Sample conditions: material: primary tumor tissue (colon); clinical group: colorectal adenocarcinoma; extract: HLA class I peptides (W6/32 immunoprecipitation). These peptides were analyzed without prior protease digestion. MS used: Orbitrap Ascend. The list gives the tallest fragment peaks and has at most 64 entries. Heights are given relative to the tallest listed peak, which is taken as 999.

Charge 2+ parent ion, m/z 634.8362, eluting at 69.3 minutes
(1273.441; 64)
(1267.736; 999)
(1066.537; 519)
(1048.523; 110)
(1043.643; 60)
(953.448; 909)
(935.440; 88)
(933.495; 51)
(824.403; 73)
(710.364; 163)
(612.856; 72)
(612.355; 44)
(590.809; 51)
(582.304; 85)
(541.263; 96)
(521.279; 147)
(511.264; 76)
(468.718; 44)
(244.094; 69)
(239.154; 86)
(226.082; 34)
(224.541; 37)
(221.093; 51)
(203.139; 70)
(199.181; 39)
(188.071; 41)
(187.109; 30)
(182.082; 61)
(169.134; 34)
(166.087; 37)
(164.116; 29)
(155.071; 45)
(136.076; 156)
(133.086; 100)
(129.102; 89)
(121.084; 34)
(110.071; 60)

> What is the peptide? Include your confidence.
HPYLAQNELIA [almost certain]

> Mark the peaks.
[(953.448, "b8"), (1066.537, "b9"), (710.364, "b6"), (136.076, "Y immonium"), (1048.523, "b9-H2O"), (935.440, "b8-H2O"), (582.304, "b5"), (511.264, "b4"), (824.403, "b7"), (203.139, "y2"), (244.094, "internal-NE"), (110.071, "H immonium"), (468.718, "b8-NH3++"), (226.082, "internal-NE-H2O")]

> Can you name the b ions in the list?
b4, b5, b6, b7, b8 and b9.

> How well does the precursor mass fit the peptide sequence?
The deviation from the calculated m/z of 634.8353 is +1.4 ppm.